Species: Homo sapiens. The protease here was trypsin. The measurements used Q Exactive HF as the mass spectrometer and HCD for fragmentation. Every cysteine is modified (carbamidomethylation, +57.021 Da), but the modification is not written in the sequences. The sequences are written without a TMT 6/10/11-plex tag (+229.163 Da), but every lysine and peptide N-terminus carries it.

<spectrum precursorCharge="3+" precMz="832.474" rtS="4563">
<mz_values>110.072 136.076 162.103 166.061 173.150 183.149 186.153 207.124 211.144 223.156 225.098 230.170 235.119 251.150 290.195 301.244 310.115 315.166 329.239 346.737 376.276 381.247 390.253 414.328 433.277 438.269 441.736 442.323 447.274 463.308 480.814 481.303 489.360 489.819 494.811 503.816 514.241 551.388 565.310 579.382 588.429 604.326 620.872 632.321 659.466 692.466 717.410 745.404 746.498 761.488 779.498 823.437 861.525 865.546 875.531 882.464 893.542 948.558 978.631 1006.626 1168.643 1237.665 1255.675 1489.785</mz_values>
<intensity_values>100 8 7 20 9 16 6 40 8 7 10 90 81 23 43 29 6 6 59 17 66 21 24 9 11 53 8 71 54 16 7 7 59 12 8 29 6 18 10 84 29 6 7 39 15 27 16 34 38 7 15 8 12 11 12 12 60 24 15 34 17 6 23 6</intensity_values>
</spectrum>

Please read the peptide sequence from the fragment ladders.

Precursor: m/z 832.474; charge: 3+; neutral mass: 2494.400 Da.

y ions read from the C-terminal end; the starting point is water plus a proton (19.018):
y1 376.276: +357.258 = K(+229.16)
y2 489.360: +113.084 = L/I
y3 588.429: +99.069 = V
y4 659.466: +71.037 = A
y5 746.498: +87.032 = S
y6 861.525: +115.027 = D
y7 948.558: +87.033 = S
y9 1168.643: +220.085 = a gap, perhaps G + Y
y10 1255.675: +87.032 = S
y12 1489.785: +234.110 = a gap, perhaps A + Y, or F + S, or H + P
Whole peptide (MH+) minus the last y ion: 1005.62 = an unassigned stretch

b-ion series, N-terminus onward, starting at 1.007 (a proton):
b1 329.239: +328.232 = V with the terminal +229.16
b2 442.323: +113.084 = L/I
b3 579.382: +137.059 = H
b4 692.466: +113.084 = L/I
b5 779.498: +87.032 = S
b6 893.542: +114.044 = N
b7 1006.626: +113.084 = L/I

The steps fix VLHLSNL<gap 234.110>S<gap 220.085>SDSAVLK, where a mass stands for residues that they leave open. Read L as L or I.

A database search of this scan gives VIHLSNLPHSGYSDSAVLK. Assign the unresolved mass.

234.110 Da is PH, whose residues add up to 234.112.
220.085 Da is GY, whose residues add up to 220.085.
Its calculated mass is 2494.395 Da, and the precursor gives 2494.400.

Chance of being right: 0.99
Matched peaks: 110.072 is imm H | 136.076 is imm Y | 183.149 is int LP-CO | 207.124 is int PH-CO | 211.144 is int LP | 223.156 is int IH-CO | 225.098 is int HS | 230.170 is intact tag | 235.119 is int PH | 251.150 is int IH | 290.195 is b3++ | 301.244 is a1 | 315.166 is int LSN | 329.239 is b1 | 346.737 is b4++ | 376.276 is y1 | 381.247 is b5-H2O++ | 390.253 is b5++ | 414.328 is a2 | 438.269 is b6-H2O++ | 442.323 is b2 | 447.274 is b6++ | 489.360 is y2 | 494.811 is b7-H2O++ | 503.816 is b7++ | 551.388 is a3 | 579.382 is b3 | 588.429 is y3 | 620.872 is b9++ | 659.466 is y4 | 692.466 is b4 | 746.498 is y5 | 761.488 is b5-H2O | 779.498 is b5 | 861.525 is y6 | 865.546 is a6 | 875.531 is b6-H2O | 893.542 is b6 | 948.558 is y7 | 978.631 is a7 | 1006.626 is b7 | 1168.643 is y9 | 1237.665 is y10-H2O | 1255.675 is y10 | 1489.785 is y12